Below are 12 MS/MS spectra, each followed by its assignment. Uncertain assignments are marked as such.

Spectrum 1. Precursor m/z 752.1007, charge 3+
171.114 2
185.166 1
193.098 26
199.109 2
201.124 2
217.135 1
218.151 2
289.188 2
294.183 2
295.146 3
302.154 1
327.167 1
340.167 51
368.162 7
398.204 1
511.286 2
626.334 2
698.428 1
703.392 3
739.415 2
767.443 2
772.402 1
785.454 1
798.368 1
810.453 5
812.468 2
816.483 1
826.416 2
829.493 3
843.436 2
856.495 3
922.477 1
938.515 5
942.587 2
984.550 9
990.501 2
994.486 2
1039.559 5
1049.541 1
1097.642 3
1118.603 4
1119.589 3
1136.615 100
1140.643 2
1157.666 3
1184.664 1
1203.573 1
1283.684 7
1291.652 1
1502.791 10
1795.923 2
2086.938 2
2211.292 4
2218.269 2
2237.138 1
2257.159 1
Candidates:
- IRIDSLSAQLSQLQK(+43.01)QLAAK (40%)
Precursor neutral mass: 2253.280 Da
Annotated peaks:
201.12	y2-NH3
218.15	y2
289.19	y3
698.43	b6
767.44	b7-H2O
785.45	b7
812.47	y7-NH3
829.49	y7
856.50	b8
942.59	y8
984.55	b9
1097.64	b10
1140.64	y10-NH3
1157.67	y10
1184.66	b11

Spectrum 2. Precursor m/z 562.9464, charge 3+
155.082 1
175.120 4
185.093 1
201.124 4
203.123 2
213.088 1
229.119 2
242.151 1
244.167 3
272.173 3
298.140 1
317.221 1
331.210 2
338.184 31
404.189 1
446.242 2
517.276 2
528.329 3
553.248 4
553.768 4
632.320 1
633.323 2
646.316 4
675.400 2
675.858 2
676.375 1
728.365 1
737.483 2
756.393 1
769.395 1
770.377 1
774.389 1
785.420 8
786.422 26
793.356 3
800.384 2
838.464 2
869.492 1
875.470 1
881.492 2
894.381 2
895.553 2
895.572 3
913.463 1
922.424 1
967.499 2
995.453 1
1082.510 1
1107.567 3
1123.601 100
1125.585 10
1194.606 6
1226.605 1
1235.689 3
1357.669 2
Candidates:
- LQEK(+57.02)EDLQELNDR (20%)
- LQE(+57.02)KEDLQELNDR (5%)
- LQEKE(+57.02)DLQELNDR (5%)
- (+57.02)-LQEKEDLQELNDR (5%)
The doubt is over which residue is modified.
Precursor neutral mass: 1685.817 Da
Annotated peaks for the leading candidate:
175.12	y1
242.15	b2
404.19	y3
517.28	y4
633.32	b10-H2O++
646.32	y5
774.39	y6
800.38	b6
913.46	b7

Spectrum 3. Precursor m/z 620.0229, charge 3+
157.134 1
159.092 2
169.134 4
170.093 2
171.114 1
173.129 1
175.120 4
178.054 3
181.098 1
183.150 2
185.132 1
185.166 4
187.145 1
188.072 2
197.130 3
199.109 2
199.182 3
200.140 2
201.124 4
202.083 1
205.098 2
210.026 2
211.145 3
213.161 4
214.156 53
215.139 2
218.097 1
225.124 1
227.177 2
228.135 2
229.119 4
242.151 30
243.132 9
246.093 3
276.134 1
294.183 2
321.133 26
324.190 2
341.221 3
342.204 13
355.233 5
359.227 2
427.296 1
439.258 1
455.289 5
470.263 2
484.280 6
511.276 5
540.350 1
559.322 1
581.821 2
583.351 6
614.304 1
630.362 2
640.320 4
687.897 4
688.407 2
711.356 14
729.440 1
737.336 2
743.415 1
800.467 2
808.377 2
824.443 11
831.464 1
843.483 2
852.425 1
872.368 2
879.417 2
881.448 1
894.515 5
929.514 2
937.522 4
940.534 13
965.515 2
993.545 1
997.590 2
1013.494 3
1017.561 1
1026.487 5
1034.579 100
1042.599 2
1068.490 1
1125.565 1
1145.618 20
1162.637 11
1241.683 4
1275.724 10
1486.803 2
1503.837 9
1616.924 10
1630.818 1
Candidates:
- (+57.02)-ALIEVLQPLIAEHQAR (70%)
Precursor neutral mass: 1857.047 Da
Annotated peaks:
175.12	y1
183.15	internal PL-CO
185.17	internal VL-CO
199.18	internal LI-CO
201.12	internal EV-CO
211.15	internal PL
213.16	internal VL
214.16	a2
227.18	internal LI
229.12	internal EV
242.15	b2
341.22	internal VLQ
342.20	internal IEV
355.23	b3
455.29	internal LIEV
470.26	internal EVLQ
484.28	b4
511.28	y4
581.82	y10++
583.35	b5
640.32	y5
687.90	y12++
711.36	y6
743.42	y13-H2O++
824.44	y7
937.52	y8
1017.56	y9-NH3
1034.58	y9
1145.62	y10-NH3
1162.64	y10
1275.72	y11
1486.80	y13-NH3
1503.84	y13
1616.92	y14

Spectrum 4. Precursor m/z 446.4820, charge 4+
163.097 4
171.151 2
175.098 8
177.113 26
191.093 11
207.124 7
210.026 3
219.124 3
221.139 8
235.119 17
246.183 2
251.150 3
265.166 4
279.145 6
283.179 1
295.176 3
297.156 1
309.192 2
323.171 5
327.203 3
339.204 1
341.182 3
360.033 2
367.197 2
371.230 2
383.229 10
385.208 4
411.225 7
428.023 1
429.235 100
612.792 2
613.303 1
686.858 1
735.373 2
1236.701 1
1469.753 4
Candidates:
- VVDPFSK(+57.02)KDWYDVK (15%)
- VVDPFSKK(+57.02)DWYDVK (15%)
The doubt is over which residue is modified.
Precursor neutral mass: 1781.899 Da
Annotated peaks for the leading candidate:
171.15	a2
246.18	y2
383.23	a4
411.23	b4
613.30	y9++
686.86	y10++
735.37	y11++
1469.75	y11

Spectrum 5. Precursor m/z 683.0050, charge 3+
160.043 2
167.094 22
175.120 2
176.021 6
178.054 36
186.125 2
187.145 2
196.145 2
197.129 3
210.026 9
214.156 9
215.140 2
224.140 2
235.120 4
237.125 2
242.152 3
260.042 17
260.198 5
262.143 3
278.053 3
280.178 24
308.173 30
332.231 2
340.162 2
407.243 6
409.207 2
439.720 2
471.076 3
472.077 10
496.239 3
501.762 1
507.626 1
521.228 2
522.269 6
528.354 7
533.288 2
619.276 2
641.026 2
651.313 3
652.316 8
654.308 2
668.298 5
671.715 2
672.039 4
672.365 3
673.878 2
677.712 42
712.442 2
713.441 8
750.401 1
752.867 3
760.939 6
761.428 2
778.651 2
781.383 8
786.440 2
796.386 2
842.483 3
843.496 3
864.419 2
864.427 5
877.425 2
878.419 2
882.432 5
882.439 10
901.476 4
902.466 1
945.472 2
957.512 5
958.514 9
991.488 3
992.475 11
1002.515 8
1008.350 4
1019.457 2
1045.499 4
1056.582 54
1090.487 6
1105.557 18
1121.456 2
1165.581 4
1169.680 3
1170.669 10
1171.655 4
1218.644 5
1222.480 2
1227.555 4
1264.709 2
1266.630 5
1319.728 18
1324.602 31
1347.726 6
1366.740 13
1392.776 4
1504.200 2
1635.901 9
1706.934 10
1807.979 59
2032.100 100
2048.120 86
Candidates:
- RGFC(+57.02)FITYTDEEPVK(+57.02)K (20%)
- RGFC(+57.02)FITYTDEEPVKK(+57.02) (15%)
The doubt is over which residue is modified.
Precursor neutral mass: 2045.993 Da
Annotated peaks for the leading candidate:
332.23	y2
501.76	y8++
521.23	b4
528.35	y4
668.30	b5
781.38	b6
786.44	y6
864.42	b7-H2O
882.43	b7
901.48	y7
1002.52	y8
1045.50	b8
1165.58	y9
1266.63	y10

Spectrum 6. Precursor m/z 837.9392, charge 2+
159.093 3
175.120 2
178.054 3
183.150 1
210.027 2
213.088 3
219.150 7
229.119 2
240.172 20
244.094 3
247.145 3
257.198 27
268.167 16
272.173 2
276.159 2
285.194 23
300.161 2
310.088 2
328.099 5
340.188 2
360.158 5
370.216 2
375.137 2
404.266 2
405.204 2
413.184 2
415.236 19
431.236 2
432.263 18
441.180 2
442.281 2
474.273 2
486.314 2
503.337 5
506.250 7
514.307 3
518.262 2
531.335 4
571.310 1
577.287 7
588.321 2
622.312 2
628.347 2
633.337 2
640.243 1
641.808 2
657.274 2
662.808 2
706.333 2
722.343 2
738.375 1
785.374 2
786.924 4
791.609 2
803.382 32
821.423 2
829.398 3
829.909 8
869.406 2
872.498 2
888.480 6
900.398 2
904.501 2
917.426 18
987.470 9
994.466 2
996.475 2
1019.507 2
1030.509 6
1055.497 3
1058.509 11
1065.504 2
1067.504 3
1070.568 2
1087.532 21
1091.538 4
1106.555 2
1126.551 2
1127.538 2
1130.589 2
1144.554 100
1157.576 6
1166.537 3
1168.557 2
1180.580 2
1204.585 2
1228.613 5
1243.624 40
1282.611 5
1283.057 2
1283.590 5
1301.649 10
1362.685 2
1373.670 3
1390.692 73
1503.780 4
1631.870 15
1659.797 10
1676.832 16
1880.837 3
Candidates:
- K(+43.01)IFVGGLNPEATEEK (90%)
Modified residues: carbamylation on K1
Share of listed intensity explained: 65%
Precursor neutral mass: 1673.864 Da
Annotated peaks:
219.15	internal FV-CO
247.15	internal FV
257.20	a2
268.17	b2-NH3
276.16	y2
285.19	b2
404.27	a3
405.20	y3
415.24	b3-NH3
432.26	b3
503.34	a4
506.25	y4
514.31	b4-NH3
531.34	b4
577.29	y5
622.31	y12++
628.35	b6-NH3
657.27	internal PEATEE
706.33	y6
785.37	y7-H2O
803.38	y7
872.50	b8
900.40	y8-NH3
917.43	y8
1030.51	y9
1087.53	y10
1126.55	y11-H2O
1127.54	y11-NH3
1144.55	y11
1243.62	y12
1373.67	y13-NH3
1390.69	y13
1503.78	y14

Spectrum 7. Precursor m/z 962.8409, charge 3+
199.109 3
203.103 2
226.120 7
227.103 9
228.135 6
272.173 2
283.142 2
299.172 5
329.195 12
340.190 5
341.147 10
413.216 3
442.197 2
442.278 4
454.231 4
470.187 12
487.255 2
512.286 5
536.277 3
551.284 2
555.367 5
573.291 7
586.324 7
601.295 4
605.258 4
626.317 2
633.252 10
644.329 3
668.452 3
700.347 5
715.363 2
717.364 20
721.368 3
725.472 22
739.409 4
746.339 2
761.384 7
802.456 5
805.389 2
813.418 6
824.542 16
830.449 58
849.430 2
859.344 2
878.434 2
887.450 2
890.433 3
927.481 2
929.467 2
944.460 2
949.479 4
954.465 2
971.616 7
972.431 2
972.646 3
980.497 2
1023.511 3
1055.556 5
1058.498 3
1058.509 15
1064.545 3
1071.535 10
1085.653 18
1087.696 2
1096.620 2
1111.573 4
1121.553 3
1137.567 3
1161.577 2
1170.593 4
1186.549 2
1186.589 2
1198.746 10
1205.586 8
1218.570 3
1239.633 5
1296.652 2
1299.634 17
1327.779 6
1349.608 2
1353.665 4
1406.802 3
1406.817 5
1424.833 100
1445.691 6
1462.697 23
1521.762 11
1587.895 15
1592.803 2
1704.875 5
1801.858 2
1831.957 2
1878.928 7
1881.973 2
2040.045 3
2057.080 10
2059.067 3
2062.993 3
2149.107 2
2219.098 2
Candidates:
- (+57.02)-VSDKVMIPQDEYPEINFVGLLIGPR (70%)
Precursor neutral mass: 2885.501 Da
Annotated peaks:
199.11	internal PE-CO
226.12	b2-H2O
227.10	internal PE
228.14	internal IN
272.17	y2
329.20	y3
340.19	internal PEI
341.15	b3-H2O
442.28	y4
454.23	internal IPQD
487.26	b4
555.37	y5
586.32	b5
633.25	internal PQDEY
668.45	y6
700.35	b6-NH3
717.36	b6
725.47	y7
802.46	a7
813.42	b7-NH3
824.54	y8
830.45	b7
971.62	y9
1055.56	b9
1085.65	y10
1170.59	b10
1198.75	y11
1299.63	b11
1327.78	y12
1406.82	y13-H2O
1424.83	y13
1445.69	b12-NH3
1462.70	b12
1587.90	y14
1801.86	b15
1831.96	y16
2040.05	y18-NH3
2057.08	y18
2062.99	b17
2219.10	b19

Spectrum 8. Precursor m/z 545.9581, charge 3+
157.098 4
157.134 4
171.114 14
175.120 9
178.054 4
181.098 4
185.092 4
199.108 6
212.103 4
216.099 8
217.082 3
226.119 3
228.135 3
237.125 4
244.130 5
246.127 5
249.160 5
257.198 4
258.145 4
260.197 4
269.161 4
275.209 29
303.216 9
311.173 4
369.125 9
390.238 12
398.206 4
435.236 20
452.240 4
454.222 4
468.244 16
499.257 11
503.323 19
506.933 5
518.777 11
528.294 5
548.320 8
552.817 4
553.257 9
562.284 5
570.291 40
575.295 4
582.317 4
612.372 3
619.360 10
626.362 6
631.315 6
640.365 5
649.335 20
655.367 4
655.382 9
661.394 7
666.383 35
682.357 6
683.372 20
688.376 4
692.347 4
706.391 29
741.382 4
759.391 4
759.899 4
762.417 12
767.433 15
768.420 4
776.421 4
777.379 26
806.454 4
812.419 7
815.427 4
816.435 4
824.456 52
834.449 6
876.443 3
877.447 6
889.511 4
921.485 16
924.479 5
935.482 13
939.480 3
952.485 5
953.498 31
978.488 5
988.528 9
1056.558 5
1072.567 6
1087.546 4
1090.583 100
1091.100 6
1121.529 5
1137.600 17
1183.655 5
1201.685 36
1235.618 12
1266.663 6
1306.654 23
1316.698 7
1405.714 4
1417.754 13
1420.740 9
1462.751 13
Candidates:
- (+43.01)-TPKEAIEGTYIDKK (80%)
- TPK(+43.01)EAIEGTYIDKK (5%)
The doubt is over which residue is modified.
Precursor neutral mass: 1634.852 Da
Annotated peaks for the leading candidate:
257.20	y2-H2O
275.21	y2
390.24	y3
468.24	y8-H2O++
499.26	b4
503.32	y4
570.29	b5
655.38	a6
666.38	y5
683.37	b6
767.43	y6
812.42	b7
824.46	y7
935.48	y8-H2O
952.49	b9-H2O
953.50	y8
1266.66	y11

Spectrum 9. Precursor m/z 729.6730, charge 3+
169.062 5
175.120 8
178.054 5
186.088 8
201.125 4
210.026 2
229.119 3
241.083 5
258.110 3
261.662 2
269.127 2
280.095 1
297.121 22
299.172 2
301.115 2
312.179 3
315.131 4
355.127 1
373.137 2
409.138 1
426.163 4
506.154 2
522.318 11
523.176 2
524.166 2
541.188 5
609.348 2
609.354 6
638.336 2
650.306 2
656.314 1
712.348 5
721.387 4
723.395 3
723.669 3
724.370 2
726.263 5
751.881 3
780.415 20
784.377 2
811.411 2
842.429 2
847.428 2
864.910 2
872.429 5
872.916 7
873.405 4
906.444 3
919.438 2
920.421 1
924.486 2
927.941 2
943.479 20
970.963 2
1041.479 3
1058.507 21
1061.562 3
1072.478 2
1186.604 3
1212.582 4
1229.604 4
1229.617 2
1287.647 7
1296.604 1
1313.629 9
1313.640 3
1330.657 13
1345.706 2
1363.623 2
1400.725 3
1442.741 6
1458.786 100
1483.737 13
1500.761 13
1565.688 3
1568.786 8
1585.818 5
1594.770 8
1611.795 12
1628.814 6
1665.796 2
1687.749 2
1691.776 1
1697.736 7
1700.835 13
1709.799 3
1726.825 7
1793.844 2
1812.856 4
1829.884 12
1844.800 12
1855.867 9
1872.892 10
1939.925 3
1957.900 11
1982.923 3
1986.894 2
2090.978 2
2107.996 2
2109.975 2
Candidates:
- EGQEDQGLTK(+43.01)DYGNSPLHR (90%)
Modified residues: carbamylation on K10
Share of listed intensity explained: 45%
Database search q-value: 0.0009
Precursor neutral mass: 2185.997 Da
Annotated peaks:
169.06	b2-H2O
175.12	y1
186.09	internal GQ
258.11	internal QE
261.66	y4++
297.12	b3-H2O
299.17	internal QGL
301.12	internal DQG
312.18	y2
315.13	b3
355.13	internal QED-H2O
373.14	internal QED
426.16	b4-H2O
522.32	y4
541.19	b5-H2O
609.35	y5
723.40	y6
723.67	precursor-H2O+++
780.42	y7
872.43	y15++
927.94	y16-H2O++
943.48	y8
1041.48	y9-NH3
1058.51	y9
1212.58	y10-NH3
1229.60	y10
1313.63	y11-NH3
1330.66	y11
1483.74	y13-NH3
1500.76	y13
1611.80	y14-NH3
1628.81	y14
1726.83	y15-NH3
1855.87	y16-NH3
1872.89	y16
1982.92	y17-H2O

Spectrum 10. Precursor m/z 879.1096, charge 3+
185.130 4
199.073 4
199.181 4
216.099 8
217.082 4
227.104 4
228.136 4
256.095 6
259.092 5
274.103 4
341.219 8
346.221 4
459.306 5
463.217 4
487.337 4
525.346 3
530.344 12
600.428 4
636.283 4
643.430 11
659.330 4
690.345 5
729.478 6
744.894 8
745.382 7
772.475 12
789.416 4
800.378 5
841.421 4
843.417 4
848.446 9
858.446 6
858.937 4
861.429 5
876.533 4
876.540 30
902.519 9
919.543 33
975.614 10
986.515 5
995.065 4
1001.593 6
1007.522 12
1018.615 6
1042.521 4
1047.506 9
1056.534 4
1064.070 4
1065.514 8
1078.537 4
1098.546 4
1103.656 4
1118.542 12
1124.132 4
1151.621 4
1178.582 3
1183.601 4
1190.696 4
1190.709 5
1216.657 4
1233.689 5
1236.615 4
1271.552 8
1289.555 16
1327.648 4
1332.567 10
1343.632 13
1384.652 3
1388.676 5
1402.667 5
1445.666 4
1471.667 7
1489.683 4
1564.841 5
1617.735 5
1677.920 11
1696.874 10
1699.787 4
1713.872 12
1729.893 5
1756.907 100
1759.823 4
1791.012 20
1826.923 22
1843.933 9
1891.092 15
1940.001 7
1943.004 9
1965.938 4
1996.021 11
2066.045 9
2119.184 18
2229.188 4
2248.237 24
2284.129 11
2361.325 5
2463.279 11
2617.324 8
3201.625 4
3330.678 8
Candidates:
- ESEEENLNKSEISQVFEIALK(+43.01)R (90%)
Modified residues: carbamylation on K21
Share of listed intensity explained: 21%
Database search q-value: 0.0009
Precursor neutral mass: 2634.307 Da
Annotated peaks:
199.07	b2-H2O
217.08	b2
346.22	y2
459.31	y3
530.34	y4
636.28	b11-H2O++
643.43	y5
772.48	y6
800.38	b14-H2O++
902.52	y7-NH3
919.54	y7
1001.59	y8-NH3
1018.62	y8
1216.66	y10-NH3
1233.69	y10
1271.55	b11-H2O
1289.56	b11
1384.65	b12-H2O
1471.67	b13-H2O
1489.68	b13
1617.74	b14
1699.79	b15-NH3

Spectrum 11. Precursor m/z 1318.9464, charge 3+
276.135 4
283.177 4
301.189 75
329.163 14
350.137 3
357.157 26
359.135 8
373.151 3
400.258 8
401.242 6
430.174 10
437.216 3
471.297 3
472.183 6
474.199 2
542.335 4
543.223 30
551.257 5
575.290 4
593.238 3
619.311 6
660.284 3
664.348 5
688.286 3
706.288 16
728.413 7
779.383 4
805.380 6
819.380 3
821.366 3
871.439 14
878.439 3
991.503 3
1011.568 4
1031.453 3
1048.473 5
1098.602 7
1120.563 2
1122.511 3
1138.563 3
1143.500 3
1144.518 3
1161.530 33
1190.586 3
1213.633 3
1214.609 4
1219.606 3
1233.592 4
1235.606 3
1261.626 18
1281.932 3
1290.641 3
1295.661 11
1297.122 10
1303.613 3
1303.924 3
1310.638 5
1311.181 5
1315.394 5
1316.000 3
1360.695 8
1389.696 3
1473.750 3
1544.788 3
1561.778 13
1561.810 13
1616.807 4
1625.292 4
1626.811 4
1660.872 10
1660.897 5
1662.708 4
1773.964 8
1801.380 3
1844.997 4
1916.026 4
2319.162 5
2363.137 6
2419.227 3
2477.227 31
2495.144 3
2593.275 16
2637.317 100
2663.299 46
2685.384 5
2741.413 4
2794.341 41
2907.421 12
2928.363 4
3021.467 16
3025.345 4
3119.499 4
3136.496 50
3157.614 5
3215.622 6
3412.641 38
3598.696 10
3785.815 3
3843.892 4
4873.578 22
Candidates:
- (+43.01)-AGWNAYIDNLMADGTC(+57.02)QDAAIVGYKDSPSVWAAVPGK (40%)
Precursor neutral mass: 3953.817 Da
Annotated peaks:
283.18	y3-H2O
301.19	y3
329.16	internal WAA
400.26	y4
471.30	y5
542.34	y6
688.29	b6-H2O
728.41	y7
819.38	b7
1011.57	y10
1098.60	y11
1144.52	b10-NH3
1161.53	b10
1213.63	y12
1544.79	y15-NH3
1561.81	y15
1625.29	y31++
1660.87	y16
1773.96	y17
1845.00	y18
1916.03	y19
2319.16	y22
2477.23	y24
2663.30	y26
2794.34	y27
2907.42	y28
3021.47	y29
3136.50	y30
3412.64	y32

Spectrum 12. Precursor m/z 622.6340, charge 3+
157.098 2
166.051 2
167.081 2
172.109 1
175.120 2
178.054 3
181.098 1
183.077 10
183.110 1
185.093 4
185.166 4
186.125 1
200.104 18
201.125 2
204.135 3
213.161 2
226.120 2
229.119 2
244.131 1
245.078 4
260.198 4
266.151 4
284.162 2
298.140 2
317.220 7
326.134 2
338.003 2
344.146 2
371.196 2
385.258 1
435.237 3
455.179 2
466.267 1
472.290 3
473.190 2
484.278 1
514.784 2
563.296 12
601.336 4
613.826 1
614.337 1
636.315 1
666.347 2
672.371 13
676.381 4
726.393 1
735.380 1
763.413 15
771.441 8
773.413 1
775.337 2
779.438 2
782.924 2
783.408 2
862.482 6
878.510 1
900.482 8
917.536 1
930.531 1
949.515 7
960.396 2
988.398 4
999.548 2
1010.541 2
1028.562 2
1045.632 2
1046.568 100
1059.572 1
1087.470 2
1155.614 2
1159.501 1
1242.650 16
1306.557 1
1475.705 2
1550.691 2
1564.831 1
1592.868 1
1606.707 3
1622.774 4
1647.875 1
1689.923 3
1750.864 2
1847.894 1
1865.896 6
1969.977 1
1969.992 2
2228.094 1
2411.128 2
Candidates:
- DKFNEC(+57.02)GHVLYADIK(+57.02) (40%)
Precursor neutral mass: 1864.880 Da
Annotated peaks:
186.13	y1-H2O
204.14	y1
226.12	b2-H2O
244.13	b2
317.22	y2
666.35	y5
775.34	b13++
779.44	y6
878.51	y7
988.40	b8
1087.47	b9
1475.71	y12
1622.77	y13
1750.86	y14
1865.90	precursor

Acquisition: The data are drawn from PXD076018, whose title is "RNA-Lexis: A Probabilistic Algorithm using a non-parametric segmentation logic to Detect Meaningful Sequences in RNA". The sample derives from Homo sapiens. Proteins were proteolysed with trypsin. Spectra were acquired on Orbitrap Exploris 480. These are deconvoluted peaks, so an ion of higher charge, the precursor included, can appear at its 1+ m/z.